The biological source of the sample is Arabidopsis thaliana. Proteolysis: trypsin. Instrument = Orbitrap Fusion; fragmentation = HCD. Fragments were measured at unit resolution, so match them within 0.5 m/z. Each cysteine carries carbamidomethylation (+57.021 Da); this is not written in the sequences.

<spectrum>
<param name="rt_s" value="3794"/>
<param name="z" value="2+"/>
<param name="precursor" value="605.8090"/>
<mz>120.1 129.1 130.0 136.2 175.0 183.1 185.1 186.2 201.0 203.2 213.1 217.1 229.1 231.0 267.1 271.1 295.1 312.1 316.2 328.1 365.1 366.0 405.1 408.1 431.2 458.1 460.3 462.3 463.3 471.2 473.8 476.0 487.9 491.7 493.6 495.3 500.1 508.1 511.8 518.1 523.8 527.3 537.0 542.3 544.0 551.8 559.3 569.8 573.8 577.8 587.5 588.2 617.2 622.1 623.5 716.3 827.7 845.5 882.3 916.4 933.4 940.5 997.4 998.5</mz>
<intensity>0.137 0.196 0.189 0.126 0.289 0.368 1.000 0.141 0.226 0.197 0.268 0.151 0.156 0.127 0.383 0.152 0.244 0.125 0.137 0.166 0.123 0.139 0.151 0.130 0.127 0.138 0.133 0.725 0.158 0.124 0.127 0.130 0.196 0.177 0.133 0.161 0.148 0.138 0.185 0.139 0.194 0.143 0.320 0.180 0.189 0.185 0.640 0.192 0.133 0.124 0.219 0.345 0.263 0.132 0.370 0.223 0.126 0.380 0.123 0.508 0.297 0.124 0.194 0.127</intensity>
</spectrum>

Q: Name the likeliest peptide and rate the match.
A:
1. M(ox)FAEVESIIR - high

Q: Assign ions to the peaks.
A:
* 175.0 = y1
* 617.2 = y5
* 716.3 = y6
* 845.5 = y7
* 916.4 = y8
* 295.1 = b2
* 366.0 = b3
* 271.1 = y2-NH3
* 471.2 = y4-NH3
* 267.1 = a2
* 120.1 = imm(F)